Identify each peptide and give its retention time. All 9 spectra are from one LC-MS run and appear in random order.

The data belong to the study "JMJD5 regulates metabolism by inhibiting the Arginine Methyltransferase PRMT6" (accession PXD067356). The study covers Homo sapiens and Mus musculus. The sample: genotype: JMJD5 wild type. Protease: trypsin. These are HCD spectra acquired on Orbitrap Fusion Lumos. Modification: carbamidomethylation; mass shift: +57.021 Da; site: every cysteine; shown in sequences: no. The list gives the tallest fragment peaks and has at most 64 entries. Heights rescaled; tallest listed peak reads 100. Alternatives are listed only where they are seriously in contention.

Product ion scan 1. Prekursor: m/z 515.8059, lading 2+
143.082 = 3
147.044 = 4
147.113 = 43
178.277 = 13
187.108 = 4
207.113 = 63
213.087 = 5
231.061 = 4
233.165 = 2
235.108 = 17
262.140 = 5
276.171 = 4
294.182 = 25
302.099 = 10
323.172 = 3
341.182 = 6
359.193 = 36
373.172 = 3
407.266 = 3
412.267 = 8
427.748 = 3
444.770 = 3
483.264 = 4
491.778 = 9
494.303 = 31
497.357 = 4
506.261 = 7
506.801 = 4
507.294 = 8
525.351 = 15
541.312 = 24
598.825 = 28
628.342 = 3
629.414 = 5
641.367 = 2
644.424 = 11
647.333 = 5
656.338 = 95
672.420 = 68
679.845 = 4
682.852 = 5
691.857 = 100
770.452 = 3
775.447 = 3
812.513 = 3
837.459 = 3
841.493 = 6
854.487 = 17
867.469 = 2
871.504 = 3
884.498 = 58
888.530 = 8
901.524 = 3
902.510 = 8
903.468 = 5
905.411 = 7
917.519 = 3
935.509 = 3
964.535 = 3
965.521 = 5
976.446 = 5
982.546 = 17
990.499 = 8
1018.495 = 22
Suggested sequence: [Carbamyl]-VLRIFPDK, 85%
Fragment annotation:
143.082 = 3 (b1+)
147.044 = 4 (unknown)
147.113 = 43 (y1+)
178.277 = 13 (unknown)
187.108 = 4 (unknown)
207.113 = 63 (unknown)
213.087 = 5 (unknown)
231.061 = 4 (unknown)
233.165 = 2 (unknown)
235.108 = 17 (unknown)
262.140 = 5 (y2+)
276.171 = 4 (unknown)
294.182 = 25 (unknown)
302.099 = 10 (unknown)
323.172 = 3 (unknown)
341.182 = 6 (y3-H2O+)
359.193 = 36 (y3+)
373.172 = 3 (unknown)
407.266 = 3 (unknown)
412.267 = 8 (b3+)
427.748 = 3 (unknown)
444.770 = 3 (y7++)
483.264 = 4 (unknown)
491.778 = 9 (unknown)
494.303 = 31 (unknown)
497.357 = 4 (a4+)
506.261 = 7 (y4+)
506.801 = 4 (parent-H2O++)
507.294 = 8 (parent-NH3++)
525.351 = 15 (b4+)
541.312 = 24 (unknown)
598.825 = 28 (unknown)
628.342 = 3 (unknown)
629.414 = 5 (unknown)
641.367 = 2 (unknown)
644.424 = 11 (a5+)
647.333 = 5 (unknown)
656.338 = 95 (unknown)
672.420 = 68 (b5+)
679.845 = 4 (unknown)
682.852 = 5 (unknown)
691.857 = 100 (unknown)
770.452 = 3 (unknown)
775.447 = 3 (y6+)
812.513 = 3 (unknown)
837.459 = 3 (unknown)
841.493 = 6 (unknown)
854.487 = 17 (unknown)
867.469 = 2 (b7-NH3+)
871.504 = 3 (y7-NH3+)
884.498 = 58 (b7+)
888.530 = 8 (y7+)
901.524 = 3 (unknown)
902.510 = 8 (unknown)
903.468 = 5 (unknown)
905.411 = 7 (unknown)
917.519 = 3 (unknown)
935.509 = 3 (unknown)
964.535 = 3 (unknown)
965.521 = 5 (unknown)
976.446 = 5 (unknown)
982.546 = 17 (unknown)
990.499 = 8 (unknown)
1018.495 = 22 (unknown)
RT (min): 43.8

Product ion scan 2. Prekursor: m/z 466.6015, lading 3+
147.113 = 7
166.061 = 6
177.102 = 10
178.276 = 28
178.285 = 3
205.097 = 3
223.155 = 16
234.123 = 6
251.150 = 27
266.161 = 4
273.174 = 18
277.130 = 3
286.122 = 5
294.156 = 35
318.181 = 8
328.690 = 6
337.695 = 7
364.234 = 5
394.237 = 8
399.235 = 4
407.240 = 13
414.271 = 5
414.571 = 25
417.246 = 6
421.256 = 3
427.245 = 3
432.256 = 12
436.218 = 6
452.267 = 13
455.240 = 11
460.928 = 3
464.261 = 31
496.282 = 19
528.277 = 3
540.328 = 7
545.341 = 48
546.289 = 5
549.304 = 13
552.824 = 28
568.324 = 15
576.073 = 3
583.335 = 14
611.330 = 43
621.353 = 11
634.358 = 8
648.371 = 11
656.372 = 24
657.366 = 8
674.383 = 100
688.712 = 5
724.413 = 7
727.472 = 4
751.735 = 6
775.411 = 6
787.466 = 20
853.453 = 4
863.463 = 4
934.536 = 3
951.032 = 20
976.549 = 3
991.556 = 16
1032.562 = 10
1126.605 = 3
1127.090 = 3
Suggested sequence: [Carbamyl]-LHLGFIEIREK, 90%
Fragment annotation:
147.113 = 7 (y1+)
166.061 = 6 (unknown)
177.102 = 10 (GF-CO internal)
178.276 = 28 (unknown)
178.285 = 3 (unknown)
205.097 = 3 (GF internal)
223.155 = 16 (HL-CO internal)
234.123 = 6 (unknown)
251.150 = 27 (HL internal)
266.161 = 4 (a2+)
273.174 = 18 (y4++)
277.130 = 3 (unknown)
286.122 = 5 (unknown)
294.156 = 35 (b2+)
318.181 = 8 (LGF internal)
328.690 = 6 (y5-H2O++)
337.695 = 7 (y5++)
364.234 = 5 (unknown)
394.237 = 8 (y6++)
399.235 = 4 (EIR internal)
407.240 = 13 (b3+)
414.271 = 5 (unknown)
414.571 = 25 (y10+++)
417.246 = 6 (unknown)
421.256 = 3 (unknown)
427.245 = 3 (unknown)
432.256 = 12 (y3+)
436.218 = 6 (unknown)
452.267 = 13 (unknown)
455.240 = 11 (HLGF internal)
460.928 = 3 (parent-NH3+++)
464.261 = 31 (b4+)
496.282 = 19 (y8++)
528.277 = 3 (EIRE internal)
540.328 = 7 (unknown)
545.341 = 48 (y4+)
546.289 = 5 (unknown)
549.304 = 13 (unknown)
552.824 = 28 (y9++)
568.324 = 15 (unknown)
576.073 = 3 (unknown)
583.335 = 14 (a5+)
611.330 = 43 (b5+)
621.353 = 11 (y10++)
634.358 = 8 (unknown)
648.371 = 11 (unknown)
656.372 = 24 (y5-H2O+)
657.366 = 8 (unknown)
674.383 = 100 (y5+)
688.712 = 5 (unknown)
724.413 = 7 (b6+)
727.472 = 4 (unknown)
751.735 = 6 (unknown)
775.411 = 6 (unknown)
787.466 = 20 (y6+)
853.453 = 4 (b7+)
863.463 = 4 (unknown)
934.536 = 3 (y7+)
951.032 = 20 (unknown)
976.549 = 3 (unknown)
991.556 = 16 (y8+)
1032.562 = 10 (unknown)
1126.605 = 3 (unknown)
1127.090 = 3 (unknown)
RT (min): 44.4

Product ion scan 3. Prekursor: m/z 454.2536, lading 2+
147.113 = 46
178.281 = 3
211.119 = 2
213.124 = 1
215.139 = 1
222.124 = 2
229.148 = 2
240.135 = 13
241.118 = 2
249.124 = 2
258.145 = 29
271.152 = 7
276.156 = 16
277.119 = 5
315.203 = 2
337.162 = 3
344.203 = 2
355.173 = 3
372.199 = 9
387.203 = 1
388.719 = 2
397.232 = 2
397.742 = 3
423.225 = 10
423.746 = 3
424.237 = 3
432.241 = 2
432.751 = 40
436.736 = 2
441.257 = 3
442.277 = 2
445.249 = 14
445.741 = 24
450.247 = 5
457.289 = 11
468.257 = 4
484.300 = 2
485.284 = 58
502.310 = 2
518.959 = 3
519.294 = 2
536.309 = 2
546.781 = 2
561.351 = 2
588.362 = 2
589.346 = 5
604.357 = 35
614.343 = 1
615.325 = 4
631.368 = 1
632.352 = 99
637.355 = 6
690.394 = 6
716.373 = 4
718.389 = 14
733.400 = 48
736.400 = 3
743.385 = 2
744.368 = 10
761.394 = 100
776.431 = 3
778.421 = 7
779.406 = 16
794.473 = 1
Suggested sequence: [Carbamyl]-ARTLFEK, 90%
Fragment annotation:
147.113 = 46 (y1+)
178.281 = 3 (unknown)
211.119 = 2 (unknown)
213.124 = 1 (unknown)
215.139 = 1 (TL internal)
222.124 = 2 (unknown)
229.148 = 2 (unknown)
240.135 = 13 (unknown)
241.118 = 2 (unknown)
249.124 = 2 (FE-CO internal)
258.145 = 29 (y2-H2O+)
271.152 = 7 (b2+)
276.156 = 16 (y2+)
277.119 = 5 (FE internal)
315.203 = 2 (unknown)
337.162 = 3 (unknown)
344.203 = 2 (a3+)
355.173 = 3 (b3-NH3+)
372.199 = 9 (b3+)
387.203 = 1 (unknown)
388.719 = 2 (y6-NH3++)
397.232 = 2 (y6++)
397.742 = 3 (unknown)
423.225 = 10 (y3+)
423.746 = 3 (unknown)
424.237 = 3 (unknown)
432.241 = 2 (unknown)
432.751 = 40 (unknown)
436.736 = 2 (unknown)
441.257 = 3 (unknown)
442.277 = 2 (unknown)
445.249 = 14 (parent-H2O++)
445.741 = 24 (parent-NH3++)
450.247 = 5 (unknown)
457.289 = 11 (a4+)
468.257 = 4 (b4-NH3+)
484.300 = 2 (unknown)
485.284 = 58 (b4+)
502.310 = 2 (unknown)
518.959 = 3 (unknown)
519.294 = 2 (unknown)
536.309 = 2 (y4+)
546.781 = 2 (unknown)
561.351 = 2 (unknown)
588.362 = 2 (unknown)
589.346 = 5 (unknown)
604.357 = 35 (a5+)
614.343 = 1 (b5-H2O+)
615.325 = 4 (b5-NH3+)
631.368 = 1 (unknown)
632.352 = 99 (b5+)
637.355 = 6 (y5+)
690.394 = 6 (unknown)
716.373 = 4 (unknown)
718.389 = 14 (unknown)
733.400 = 48 (a6+)
736.400 = 3 (unknown)
743.385 = 2 (b6-H2O+)
744.368 = 10 (b6-NH3+)
761.394 = 100 (b6+)
776.431 = 3 (y6-NH3+)
778.421 = 7 (unknown)
779.406 = 16 (unknown)
794.473 = 1 (unknown)
RT (min): 29.2

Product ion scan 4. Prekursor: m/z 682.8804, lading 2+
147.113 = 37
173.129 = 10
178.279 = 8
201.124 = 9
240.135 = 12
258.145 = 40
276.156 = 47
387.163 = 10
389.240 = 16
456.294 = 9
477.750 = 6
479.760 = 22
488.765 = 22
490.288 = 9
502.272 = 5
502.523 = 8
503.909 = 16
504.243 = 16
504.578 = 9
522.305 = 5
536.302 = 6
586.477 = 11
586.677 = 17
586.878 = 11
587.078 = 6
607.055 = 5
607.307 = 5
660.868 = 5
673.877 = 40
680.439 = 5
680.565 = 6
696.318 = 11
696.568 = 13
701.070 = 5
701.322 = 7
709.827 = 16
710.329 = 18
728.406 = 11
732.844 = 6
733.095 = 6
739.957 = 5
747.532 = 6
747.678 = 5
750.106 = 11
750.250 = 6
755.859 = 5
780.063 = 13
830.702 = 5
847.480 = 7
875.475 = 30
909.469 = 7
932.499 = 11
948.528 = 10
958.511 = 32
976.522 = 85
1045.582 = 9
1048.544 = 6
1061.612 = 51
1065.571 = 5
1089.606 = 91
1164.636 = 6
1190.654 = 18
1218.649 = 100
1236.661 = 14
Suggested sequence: SLVRQGSFTIEK, 99%
Fragment annotation:
147.113 = 37 (y1+)
173.129 = 10 (a2+)
178.279 = 8 (unknown)
201.124 = 9 (b2+)
240.135 = 12 (unknown)
258.145 = 40 (y2-H2O+)
276.156 = 47 (y2+)
387.163 = 10 (unknown)
389.240 = 16 (y3+)
456.294 = 9 (b4+)
477.750 = 6 (unknown)
479.760 = 22 (b9-H2O++)
488.765 = 22 (b9++)
490.288 = 9 (y4+)
502.272 = 5 (unknown)
502.523 = 8 (unknown)
503.909 = 16 (unknown)
504.243 = 16 (unknown)
504.578 = 9 (unknown)
522.305 = 5 (unknown)
536.302 = 6 (b10-H2O++)
586.477 = 11 (unknown)
586.677 = 17 (unknown)
586.878 = 11 (unknown)
587.078 = 6 (unknown)
607.055 = 5 (unknown)
607.307 = 5 (unknown)
660.868 = 5 (unknown)
673.877 = 40 (parent-H2O++)
680.439 = 5 (unknown)
680.565 = 6 (unknown)
696.318 = 11 (unknown)
696.568 = 13 (unknown)
701.070 = 5 (unknown)
701.322 = 7 (unknown)
709.827 = 16 (unknown)
710.329 = 18 (unknown)
728.406 = 11 (b7+)
732.844 = 6 (unknown)
733.095 = 6 (unknown)
739.957 = 5 (unknown)
747.532 = 6 (unknown)
747.678 = 5 (unknown)
750.106 = 11 (unknown)
750.250 = 6 (unknown)
755.859 = 5 (unknown)
780.063 = 13 (unknown)
830.702 = 5 (unknown)
847.480 = 7 (a8+)
875.475 = 30 (b8+)
909.469 = 7 (y8+)
932.499 = 11 (unknown)
948.528 = 10 (a9+)
958.511 = 32 (b9-H2O+)
976.522 = 85 (b9+)
1045.582 = 9 (unknown)
1048.544 = 6 (y9-NH3+)
1061.612 = 51 (a10+)
1065.571 = 5 (y9+)
1089.606 = 91 (b10+)
1164.636 = 6 (y10+)
1190.654 = 18 (a11+)
1218.649 = 100 (b11+)
1236.661 = 14 (unknown)
RT (min): 29.0

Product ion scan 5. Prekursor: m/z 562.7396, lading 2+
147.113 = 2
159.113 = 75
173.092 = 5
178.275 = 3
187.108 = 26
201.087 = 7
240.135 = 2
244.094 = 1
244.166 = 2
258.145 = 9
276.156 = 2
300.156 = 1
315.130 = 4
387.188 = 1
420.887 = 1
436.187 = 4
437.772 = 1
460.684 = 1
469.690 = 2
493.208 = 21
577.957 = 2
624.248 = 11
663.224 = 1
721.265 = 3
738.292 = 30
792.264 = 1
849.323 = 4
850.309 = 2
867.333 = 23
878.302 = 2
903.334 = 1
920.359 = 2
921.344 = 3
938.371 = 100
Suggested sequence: SVAENMGCEK, 99%
Fragment annotation:
147.113 = 2 (y1+)
159.113 = 75 (a2+)
173.092 = 5 (AE-CO internal)
178.275 = 3 (unknown)
187.108 = 26 (b2+)
201.087 = 7 (AE internal)
240.135 = 2 (b3-H2O+)
244.094 = 1 (EN internal)
244.166 = 2 (unknown)
258.145 = 9 (b3+)
276.156 = 2 (y2+)
300.156 = 1 (VAE internal)
315.130 = 4 (AEN internal)
387.188 = 1 (b4+)
420.887 = 1 (unknown)
436.187 = 4 (y3+)
437.772 = 1 (unknown)
460.684 = 1 (y8-H2O++)
469.690 = 2 (y8++)
493.208 = 21 (y4+)
577.957 = 2 (unknown)
624.248 = 11 (y5+)
663.224 = 1 (unknown)
721.265 = 3 (y6-NH3+)
738.292 = 30 (y6+)
792.264 = 1 (unknown)
849.323 = 4 (b8+)
850.309 = 2 (y7-NH3+)
867.333 = 23 (y7+)
878.302 = 2 (unknown)
903.334 = 1 (unknown)
920.359 = 2 (y8-H2O+)
921.344 = 3 (y8-NH3+)
938.371 = 100 (y8+)
RT (min): 16.9

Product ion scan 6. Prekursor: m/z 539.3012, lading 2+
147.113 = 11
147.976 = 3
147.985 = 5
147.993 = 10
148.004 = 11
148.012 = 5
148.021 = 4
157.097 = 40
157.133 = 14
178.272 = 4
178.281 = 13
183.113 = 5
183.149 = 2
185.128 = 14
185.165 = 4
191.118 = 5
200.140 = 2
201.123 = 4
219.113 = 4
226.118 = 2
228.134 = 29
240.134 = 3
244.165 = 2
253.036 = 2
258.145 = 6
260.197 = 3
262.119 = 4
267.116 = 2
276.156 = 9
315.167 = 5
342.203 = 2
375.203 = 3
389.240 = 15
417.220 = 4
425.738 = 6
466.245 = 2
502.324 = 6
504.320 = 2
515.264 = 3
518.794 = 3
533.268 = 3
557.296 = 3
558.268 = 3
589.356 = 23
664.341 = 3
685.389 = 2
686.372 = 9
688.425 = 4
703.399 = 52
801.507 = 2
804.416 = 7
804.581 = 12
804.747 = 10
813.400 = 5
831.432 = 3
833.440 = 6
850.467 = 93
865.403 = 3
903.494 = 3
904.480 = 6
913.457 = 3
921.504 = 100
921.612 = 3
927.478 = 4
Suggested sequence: [Carbamyl]-LAFNSLLEK, 85%
Fragment annotation:
147.113 = 11 (y1+)
147.976 = 3 (unknown)
147.985 = 5 (unknown)
147.993 = 10 (unknown)
148.004 = 11 (unknown)
148.012 = 5 (unknown)
148.021 = 4 (unknown)
157.097 = 40 (b1+)
157.133 = 14 (unknown)
178.272 = 4 (unknown)
178.281 = 13 (unknown)
183.113 = 5 (SL-H2O internal)
183.149 = 2 (unknown)
185.128 = 14 (unknown)
185.165 = 4 (unknown)
191.118 = 5 (AF-CO internal)
200.140 = 2 (a2+)
201.123 = 4 (SL internal)
219.113 = 4 (AF internal)
226.118 = 2 (unknown)
228.134 = 29 (b2+)
240.134 = 3 (unknown)
244.165 = 2 (unknown)
253.036 = 2 (unknown)
258.145 = 6 (y2-H2O+)
260.197 = 3 (unknown)
262.119 = 4 (FN internal)
267.116 = 2 (unknown)
276.156 = 9 (y2+)
315.167 = 5 (NSL internal)
342.203 = 2 (unknown)
375.203 = 3 (b3+)
389.240 = 15 (y3+)
417.220 = 4 (y7-NH3++)
425.738 = 6 (y7++)
466.245 = 2 (unknown)
502.324 = 6 (y4+)
504.320 = 2 (unknown)
515.264 = 3 (unknown)
518.794 = 3 (unknown)
533.268 = 3 (unknown)
557.296 = 3 (unknown)
558.268 = 3 (b5-H2O+)
589.356 = 23 (y5+)
664.341 = 3 (unknown)
685.389 = 2 (y6-H2O+)
686.372 = 9 (y6-NH3+)
688.425 = 4 (unknown)
703.399 = 52 (y6+)
801.507 = 2 (unknown)
804.416 = 7 (unknown)
804.581 = 12 (unknown)
804.747 = 10 (unknown)
813.400 = 5 (unknown)
831.432 = 3 (unknown)
833.440 = 6 (y7-NH3+)
850.467 = 93 (y7+)
865.403 = 3 (unknown)
903.494 = 3 (y8-H2O+)
904.480 = 6 (y8-NH3+)
913.457 = 3 (unknown)
921.504 = 100 (y8+)
921.612 = 3 (unknown)
927.478 = 4 (unknown)
RT (min): 49.7

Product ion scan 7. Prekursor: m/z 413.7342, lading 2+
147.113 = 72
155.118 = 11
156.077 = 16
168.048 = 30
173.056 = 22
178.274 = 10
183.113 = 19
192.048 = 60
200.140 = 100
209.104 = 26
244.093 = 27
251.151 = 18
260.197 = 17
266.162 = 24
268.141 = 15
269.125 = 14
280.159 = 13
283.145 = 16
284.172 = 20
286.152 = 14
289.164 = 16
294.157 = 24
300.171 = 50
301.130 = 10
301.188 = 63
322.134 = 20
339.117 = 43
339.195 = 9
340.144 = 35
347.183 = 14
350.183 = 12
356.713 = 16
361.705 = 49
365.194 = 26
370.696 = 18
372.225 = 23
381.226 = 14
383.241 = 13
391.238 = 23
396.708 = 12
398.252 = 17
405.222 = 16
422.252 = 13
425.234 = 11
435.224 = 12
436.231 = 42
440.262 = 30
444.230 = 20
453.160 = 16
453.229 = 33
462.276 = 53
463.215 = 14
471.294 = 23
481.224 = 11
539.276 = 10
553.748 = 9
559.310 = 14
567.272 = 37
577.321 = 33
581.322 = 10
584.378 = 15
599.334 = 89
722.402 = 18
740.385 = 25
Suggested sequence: NLHAMIK, 99%
Fragment annotation:
147.113 = 72 (y1+)
155.118 = 11 (unknown)
156.077 = 16 (unknown)
168.048 = 30 (unknown)
173.056 = 22 (unknown)
178.274 = 10 (unknown)
183.113 = 19 (unknown)
192.048 = 60 (unknown)
200.140 = 100 (a2+)
209.104 = 26 (unknown)
244.093 = 27 (unknown)
251.151 = 18 (unknown)
260.197 = 17 (y2+)
266.162 = 24 (unknown)
268.141 = 15 (unknown)
269.125 = 14 (unknown)
280.159 = 13 (unknown)
283.145 = 16 (unknown)
284.172 = 20 (unknown)
286.152 = 14 (unknown)
289.164 = 16 (unknown)
294.157 = 24 (unknown)
300.171 = 50 (y5++)
301.130 = 10 (unknown)
301.188 = 63 (unknown)
322.134 = 20 (unknown)
339.117 = 43 (unknown)
339.195 = 9 (unknown)
340.144 = 35 (HAM internal)
347.183 = 14 (b3-H2O+)
350.183 = 12 (unknown)
356.713 = 16 (y6++)
361.705 = 49 (unknown)
365.194 = 26 (b3+)
370.696 = 18 (unknown)
372.225 = 23 (unknown)
381.226 = 14 (unknown)
383.241 = 13 (unknown)
391.238 = 23 (y3+)
396.708 = 12 (unknown)
398.252 = 17 (unknown)
405.222 = 16 (parent-NH3++)
422.252 = 13 (unknown)
425.234 = 11 (unknown)
435.224 = 12 (unknown)
436.231 = 42 (b4+)
440.262 = 30 (unknown)
444.230 = 20 (unknown)
453.160 = 16 (unknown)
453.229 = 33 (LHAM internal)
462.276 = 53 (y4+)
463.215 = 14 (unknown)
471.294 = 23 (unknown)
481.224 = 11 (unknown)
539.276 = 10 (a5+)
553.748 = 9 (unknown)
559.310 = 14 (unknown)
567.272 = 37 (b5+)
577.321 = 33 (unknown)
581.322 = 10 (unknown)
584.378 = 15 (unknown)
599.334 = 89 (y5+)
722.402 = 18 (unknown)
740.385 = 25 (unknown)
RT (min): 21.1

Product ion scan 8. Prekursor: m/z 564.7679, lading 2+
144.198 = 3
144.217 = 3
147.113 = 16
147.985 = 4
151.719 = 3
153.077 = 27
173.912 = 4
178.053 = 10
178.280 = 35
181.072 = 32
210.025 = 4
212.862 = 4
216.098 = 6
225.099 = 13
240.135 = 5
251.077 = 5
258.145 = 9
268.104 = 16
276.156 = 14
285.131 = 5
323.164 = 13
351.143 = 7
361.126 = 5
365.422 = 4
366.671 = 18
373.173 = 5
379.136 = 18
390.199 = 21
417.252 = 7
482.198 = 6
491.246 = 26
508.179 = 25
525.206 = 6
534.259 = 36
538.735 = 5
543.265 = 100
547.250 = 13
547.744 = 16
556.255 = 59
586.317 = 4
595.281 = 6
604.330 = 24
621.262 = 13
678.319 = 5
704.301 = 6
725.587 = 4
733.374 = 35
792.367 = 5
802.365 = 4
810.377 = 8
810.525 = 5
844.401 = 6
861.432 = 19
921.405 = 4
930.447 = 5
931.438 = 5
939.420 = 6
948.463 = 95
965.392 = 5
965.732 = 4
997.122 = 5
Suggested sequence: [Carbamyl]-HSQELTNEK, 90%
Fragment annotation:
144.198 = 3 (unknown)
144.217 = 3 (unknown)
147.113 = 16 (y1+)
147.985 = 4 (unknown)
151.719 = 3 (unknown)
153.077 = 27 (a1+)
173.912 = 4 (unknown)
178.053 = 10 (unknown)
178.280 = 35 (unknown)
181.072 = 32 (b1+)
210.025 = 4 (unknown)
212.862 = 4 (unknown)
216.098 = 6 (SQ internal)
225.099 = 13 (unknown)
240.135 = 5 (unknown)
251.077 = 5 (unknown)
258.145 = 9 (y2-H2O+)
268.104 = 16 (b2+)
276.156 = 14 (y2+)
285.131 = 5 (unknown)
323.164 = 13 (unknown)
351.143 = 7 (unknown)
361.126 = 5 (unknown)
365.422 = 4 (unknown)
366.671 = 18 (unknown)
373.173 = 5 (y3-NH3+)
379.136 = 18 (b3-NH3+)
390.199 = 21 (y3+)
417.252 = 7 (unknown)
482.198 = 6 (unknown)
491.246 = 26 (y4+)
508.179 = 25 (b4-NH3+)
525.206 = 6 (b4+)
534.259 = 36 (unknown)
538.735 = 5 (unknown)
543.265 = 100 (unknown)
547.250 = 13 (unknown)
547.744 = 16 (unknown)
556.255 = 59 (parent-NH3++)
586.317 = 4 (y5-H2O+)
595.281 = 6 (unknown)
604.330 = 24 (y5+)
621.262 = 13 (b5-NH3+)
678.319 = 5 (unknown)
704.301 = 6 (unknown)
725.587 = 4 (unknown)
733.374 = 35 (y6+)
792.367 = 5 (unknown)
802.365 = 4 (unknown)
810.377 = 8 (unknown)
810.525 = 5 (unknown)
844.401 = 6 (y7-NH3+)
861.432 = 19 (y7+)
921.405 = 4 (unknown)
930.447 = 5 (y8-H2O+)
931.438 = 5 (y8-NH3+)
939.420 = 6 (unknown)
948.463 = 95 (y8+)
965.392 = 5 (b8-NH3+)
965.732 = 4 (unknown)
997.122 = 5 (unknown)
RT (min): 12.1

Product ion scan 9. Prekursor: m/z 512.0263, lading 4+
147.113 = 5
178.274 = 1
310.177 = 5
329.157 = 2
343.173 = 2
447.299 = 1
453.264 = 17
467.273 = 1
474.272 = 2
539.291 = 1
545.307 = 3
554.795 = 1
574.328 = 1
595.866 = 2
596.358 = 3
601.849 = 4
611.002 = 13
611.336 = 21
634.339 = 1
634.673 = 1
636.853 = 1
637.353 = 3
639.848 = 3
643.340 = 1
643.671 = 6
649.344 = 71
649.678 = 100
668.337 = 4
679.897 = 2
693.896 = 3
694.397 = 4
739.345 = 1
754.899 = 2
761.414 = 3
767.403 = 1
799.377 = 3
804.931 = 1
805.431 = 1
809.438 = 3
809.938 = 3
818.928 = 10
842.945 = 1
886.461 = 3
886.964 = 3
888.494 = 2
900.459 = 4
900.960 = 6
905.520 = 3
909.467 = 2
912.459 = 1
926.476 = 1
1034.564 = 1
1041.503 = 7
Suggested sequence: VN[Deamidated]GRPLEMIEPRTLQYK, 90%
Fragment annotation:
147.113 = 5 (y1+)
178.274 = 1 (unknown)
310.177 = 5 (y2+)
329.157 = 2 (N[Deamidated]GR internal)
343.173 = 2 (unknown)
447.299 = 1 (unknown)
453.264 = 17 (y7++)
467.273 = 1 (unknown)
474.272 = 2 (unknown)
539.291 = 1 (unknown)
545.307 = 3 (unknown)
554.795 = 1 (unknown)
574.328 = 1 (y9++)
595.866 = 2 (unknown)
596.358 = 3 (unknown)
601.849 = 4 (unknown)
611.002 = 13 (y15+++)
611.336 = 21 (y15+++ M+1)
634.339 = 1 (unknown)
634.673 = 1 (unknown)
636.853 = 1 (unknown)
637.353 = 3 (unknown)
639.848 = 3 (y10++)
643.340 = 1 (unknown)
643.671 = 6 (unknown)
649.344 = 71 (y16+++)
649.678 = 100 (y16+++ M+1)
668.337 = 4 (unknown)
679.897 = 2 (unknown)
693.896 = 3 (unknown)
694.397 = 4 (unknown)
739.345 = 1 (unknown)
754.899 = 2 (unknown)
761.414 = 3 (unknown)
767.403 = 1 (b7+)
799.377 = 3 (unknown)
804.931 = 1 (unknown)
805.431 = 1 (unknown)
809.438 = 3 (y13++)
809.938 = 3 (y13++ M+1)
818.928 = 10 (unknown)
842.945 = 1 (unknown)
886.461 = 3 (unknown)
886.964 = 3 (unknown)
888.494 = 2 (y7-NH3+)
900.459 = 4 (unknown)
900.960 = 6 (unknown)
905.520 = 3 (y7+)
909.467 = 2 (unknown)
912.459 = 1 (unknown)
926.476 = 1 (unknown)
1034.564 = 1 (y8+)
1041.503 = 7 (unknown)
RT (min): 37.0